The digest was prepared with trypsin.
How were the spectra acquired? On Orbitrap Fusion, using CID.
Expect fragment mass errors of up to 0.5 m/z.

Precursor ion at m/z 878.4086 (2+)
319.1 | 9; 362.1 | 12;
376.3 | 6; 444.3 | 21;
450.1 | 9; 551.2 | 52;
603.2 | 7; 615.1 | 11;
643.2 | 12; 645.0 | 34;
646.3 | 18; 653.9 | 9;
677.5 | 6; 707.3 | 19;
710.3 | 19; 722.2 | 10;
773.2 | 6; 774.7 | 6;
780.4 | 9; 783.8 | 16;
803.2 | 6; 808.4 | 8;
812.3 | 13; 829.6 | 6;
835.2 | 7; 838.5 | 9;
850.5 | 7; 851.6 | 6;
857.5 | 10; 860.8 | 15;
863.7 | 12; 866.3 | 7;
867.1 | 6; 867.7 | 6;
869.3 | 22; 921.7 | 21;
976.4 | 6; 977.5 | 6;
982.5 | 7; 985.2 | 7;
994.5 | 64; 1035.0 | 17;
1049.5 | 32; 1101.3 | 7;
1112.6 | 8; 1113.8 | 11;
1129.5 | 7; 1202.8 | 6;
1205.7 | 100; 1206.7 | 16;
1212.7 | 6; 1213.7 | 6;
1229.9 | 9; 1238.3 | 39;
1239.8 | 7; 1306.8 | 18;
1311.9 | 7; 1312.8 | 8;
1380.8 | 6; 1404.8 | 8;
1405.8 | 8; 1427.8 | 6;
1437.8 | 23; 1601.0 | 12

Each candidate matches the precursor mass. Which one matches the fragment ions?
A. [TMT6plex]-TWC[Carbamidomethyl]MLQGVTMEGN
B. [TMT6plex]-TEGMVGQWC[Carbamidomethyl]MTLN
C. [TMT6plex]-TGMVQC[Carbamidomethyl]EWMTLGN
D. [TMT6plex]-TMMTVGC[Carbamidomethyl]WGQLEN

A, namely [TMT6plex]-TWC[Carbamidomethyl]MLQGVTMEGN. Matches (b and y ions) = 13 for A, 1 for B, 2 for C and 1 for D.

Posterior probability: 0.99
Peak assignments:
* 319.1 = y3+
* 450.1 = y4+
* 551.2 = y5+
* 677.5 = b3+
* 707.3 = y7+
* 780.4 = a4+
* 808.4 = b4+
* 869.3 = precursor-H2O++
* 921.7 = b5+
* 1049.5 = b6+
* 1205.7 = b8+
* 1206.7 = b8+ M+1
* 1239.8 = y11+
* 1306.8 = b9+
* 1437.8 = b10+